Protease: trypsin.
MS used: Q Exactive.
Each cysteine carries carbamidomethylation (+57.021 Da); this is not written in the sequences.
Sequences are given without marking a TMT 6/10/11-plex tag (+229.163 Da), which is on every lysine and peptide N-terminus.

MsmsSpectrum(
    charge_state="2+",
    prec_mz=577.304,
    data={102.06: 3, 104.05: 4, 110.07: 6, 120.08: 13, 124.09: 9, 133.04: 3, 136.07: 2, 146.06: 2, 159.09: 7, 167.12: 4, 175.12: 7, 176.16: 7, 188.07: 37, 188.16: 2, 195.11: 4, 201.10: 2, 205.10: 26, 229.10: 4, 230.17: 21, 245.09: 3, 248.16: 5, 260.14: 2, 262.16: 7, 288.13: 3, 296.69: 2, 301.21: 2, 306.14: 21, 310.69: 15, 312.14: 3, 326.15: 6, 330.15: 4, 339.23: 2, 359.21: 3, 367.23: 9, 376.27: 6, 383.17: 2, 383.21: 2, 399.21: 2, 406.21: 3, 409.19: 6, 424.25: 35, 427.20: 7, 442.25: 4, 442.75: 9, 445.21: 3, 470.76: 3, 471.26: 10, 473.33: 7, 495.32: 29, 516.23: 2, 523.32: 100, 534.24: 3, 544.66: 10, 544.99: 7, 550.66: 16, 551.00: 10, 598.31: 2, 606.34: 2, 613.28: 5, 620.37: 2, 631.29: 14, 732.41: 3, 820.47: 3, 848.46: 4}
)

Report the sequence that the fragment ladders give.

The 2+ precursor ion, m/z 577.304, has neutral mass 1152.593 Da.

y ions read from the C-terminal end; the starting point is water plus a proton (19.018):
y1 205.10: +186.08 = W
y2 306.14: +101.04 = T
y4 534.24: +228.10 = a gap that may be D + L/I, or E + V, or M + P, or N + N (this step gives no order)
y5 631.29: +97.05 = P
How far from the last y ion to MH+? 522.31 = a gap that may be H + R, after taking off the terminal +229.16 (this step gives no order)

For the b series, read from the N-terminus and start from a proton (1.007):
b1 367.23: +366.22 = H with the terminal +229.16
b2 424.25: +57.02 = G
b3 523.32: +99.07 = V
b4 620.37: +97.05 = P
b6 848.46: +228.09 = a gap that may be M + P, or N + N (this step gives no order)
MH+ less water exceeds the last b ion by 287.13, corresponding to a gap that may be M + R, or T + W (this step gives no order)

Sequence with mass gaps: HGVP<228.09>TW.

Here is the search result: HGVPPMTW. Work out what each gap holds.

The gap of 228.09 is PM, calculated 228.093.
Whole peptide: calculated 1152.595 Da, measured 1152.593.

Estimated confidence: 99%
Annotation: immonium M = 104.05 | immonium H = 110.07 | immonium W = 159.09 | internal PP-28 = 167.12 | internal PP = 195.11 | internal PM-28 = 201.10 | y1 = 205.10 | internal PM = 229.10 | intact tag = 230.17 | y2-18 = 288.13 | y2 = 306.14 | b4^2 = 310.69 | internal PMT-18 = 312.14 | internal PPM = 326.15 | internal PMT = 330.15 | a1 = 339.23 | b5^2 = 359.21 | b1 = 367.23 | b2 = 424.25 | internal PPMT = 427.20 | a3 = 495.32 | y4-18 = 516.23 | b3 = 523.32 | y4 = 534.24 | y5-18 = 613.28 | b4 = 620.37 | y5 = 631.29 | a6 = 820.47 | b6 = 848.46